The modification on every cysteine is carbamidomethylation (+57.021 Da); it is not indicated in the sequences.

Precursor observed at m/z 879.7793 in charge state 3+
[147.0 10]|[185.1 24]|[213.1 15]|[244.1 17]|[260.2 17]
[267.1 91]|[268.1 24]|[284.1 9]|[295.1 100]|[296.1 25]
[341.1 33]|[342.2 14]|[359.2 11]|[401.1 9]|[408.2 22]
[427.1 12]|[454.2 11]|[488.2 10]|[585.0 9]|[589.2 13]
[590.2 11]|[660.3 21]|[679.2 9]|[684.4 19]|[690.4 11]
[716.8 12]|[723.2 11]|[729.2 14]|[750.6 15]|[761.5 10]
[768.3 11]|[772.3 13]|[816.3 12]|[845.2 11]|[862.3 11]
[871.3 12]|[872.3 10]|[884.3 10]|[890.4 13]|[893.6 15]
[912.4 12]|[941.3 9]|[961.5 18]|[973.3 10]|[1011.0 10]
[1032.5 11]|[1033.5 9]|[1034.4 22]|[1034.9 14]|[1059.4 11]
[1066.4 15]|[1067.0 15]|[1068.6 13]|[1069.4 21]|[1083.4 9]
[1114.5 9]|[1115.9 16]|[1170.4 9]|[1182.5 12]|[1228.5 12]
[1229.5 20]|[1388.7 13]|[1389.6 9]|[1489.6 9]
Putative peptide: FFIVADGM[Oxidation]GGHTGGLEASTIATEVIK (high, 99%)
PTMs: oxidation on M8 | Calculated monoisotopic mass: 2636.3156 Da | Matched intensity: 39% | Protein match: Protein serine/threonine phosphatases (Tery_3297, Q10ZB9) | Residues: 30-55 | Species: Trichodesmium erythraeum | Neutral mass: 2636.316 Da
Peak labels:
147.0 y1
260.2 y2
359.2 y3
488.2 y4
589.2 y5
660.3 y6
961.5 y9
1032.5 y10
1388.7 y14
1489.6 y15
295.1 b2
408.2 b3
341.1 y3-H2O
267.1 a2
1066.4 y22^2 or b22-H2O^2
1389.6 y14 isotope

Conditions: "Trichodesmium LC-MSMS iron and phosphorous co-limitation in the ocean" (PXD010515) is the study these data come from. The biological source of the sample is Trichodesmium erythraeum IMS101. Protein cleavage by trypsin. Analysis was carried out on Orbitrap Fusion. Fragment tolerance: 0.5 m/z.